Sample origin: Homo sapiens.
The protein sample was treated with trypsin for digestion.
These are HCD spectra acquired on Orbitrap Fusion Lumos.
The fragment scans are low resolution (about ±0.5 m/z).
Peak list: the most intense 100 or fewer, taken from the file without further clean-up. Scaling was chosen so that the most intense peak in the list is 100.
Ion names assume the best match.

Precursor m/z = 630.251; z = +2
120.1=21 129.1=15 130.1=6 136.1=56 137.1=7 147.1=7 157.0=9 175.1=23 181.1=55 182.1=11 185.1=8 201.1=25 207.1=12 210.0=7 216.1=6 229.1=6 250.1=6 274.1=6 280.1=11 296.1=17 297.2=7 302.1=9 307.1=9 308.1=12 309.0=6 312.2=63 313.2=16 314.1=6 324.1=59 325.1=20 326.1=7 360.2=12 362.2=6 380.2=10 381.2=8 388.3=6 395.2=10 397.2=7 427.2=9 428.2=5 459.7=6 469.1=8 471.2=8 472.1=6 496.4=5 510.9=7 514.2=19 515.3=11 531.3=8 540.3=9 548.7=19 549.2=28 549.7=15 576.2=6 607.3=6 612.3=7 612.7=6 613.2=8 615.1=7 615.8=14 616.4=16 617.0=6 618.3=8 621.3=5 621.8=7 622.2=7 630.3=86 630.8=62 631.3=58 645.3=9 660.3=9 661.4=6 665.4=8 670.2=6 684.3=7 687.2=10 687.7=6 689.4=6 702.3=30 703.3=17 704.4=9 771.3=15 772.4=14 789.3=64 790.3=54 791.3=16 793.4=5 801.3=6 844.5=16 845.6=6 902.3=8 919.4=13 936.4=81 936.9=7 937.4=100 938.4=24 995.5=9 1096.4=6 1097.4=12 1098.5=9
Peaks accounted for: y1 +R (175.1) | y2 +H (312.2) | y3 +D (427.2) | y4 +S (514.2) | y5 +M (645.3) | y6 +G (702.3) | y7 +S (789.3) | y7^2+ (395.2) | y8 +F (936.4) | y9 +C[Carbamidomethyl] (1096.4) | b2 +YC[Carbamidomethyl] (324.1) | b3 +F (471.2) | b5 +SG (615.1) | y1-18 (157.0) | y6-18 (684.3) | y7-18 (771.3) | y8-17 (919.4) | a2 (296.1) | p-18^2+ (621.3) | Imm-F (120.1) | y6 iso1 (703.3)
Proposed sequence: YC[Carbamidomethyl]FSGMSDHR (near certain)
Modifications: carbamidomethylation on C2; Formula: C52H74N16O17S2; Monoisotopic mass: 1258.4859 Da; Intensity explained: 30%; Bonds covered: 9 of 9; Neutral mass: 1258.487 Da; Termini: one end was not made by the enzyme; Order not fixed by the main ion series: none